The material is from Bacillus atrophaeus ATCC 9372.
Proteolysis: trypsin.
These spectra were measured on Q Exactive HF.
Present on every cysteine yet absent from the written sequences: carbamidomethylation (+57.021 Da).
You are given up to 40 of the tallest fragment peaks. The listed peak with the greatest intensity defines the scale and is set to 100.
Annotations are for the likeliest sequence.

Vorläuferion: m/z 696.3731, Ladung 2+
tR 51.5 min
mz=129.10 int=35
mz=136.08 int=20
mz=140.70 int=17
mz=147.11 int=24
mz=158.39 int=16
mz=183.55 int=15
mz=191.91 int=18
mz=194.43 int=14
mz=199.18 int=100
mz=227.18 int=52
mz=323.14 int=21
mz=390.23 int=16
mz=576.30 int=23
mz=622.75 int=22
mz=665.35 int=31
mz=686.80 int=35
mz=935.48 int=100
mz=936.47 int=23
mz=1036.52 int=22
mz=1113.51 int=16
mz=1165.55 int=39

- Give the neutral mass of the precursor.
  1390.732 Da, which is the difference m/z − 1.00728 multiplied by 2.

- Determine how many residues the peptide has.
  12 residues in total.

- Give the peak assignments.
  147.11 = y1 | 390.23 = y3 | 576.30 = y5 | 935.48 = y8 | 1036.52 = y9 | 227.18 = b2 | 129.10 = y1-H2O | 199.18 = a2 | 136.08 = Y immonium

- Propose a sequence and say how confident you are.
  ILETPYVGEDKK (99%)

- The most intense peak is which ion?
  That's y8 at m/z 935.48, in other words the last 8 residues (PYVGEDKK), charge 1+.

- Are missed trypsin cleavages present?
  1, namely after K11.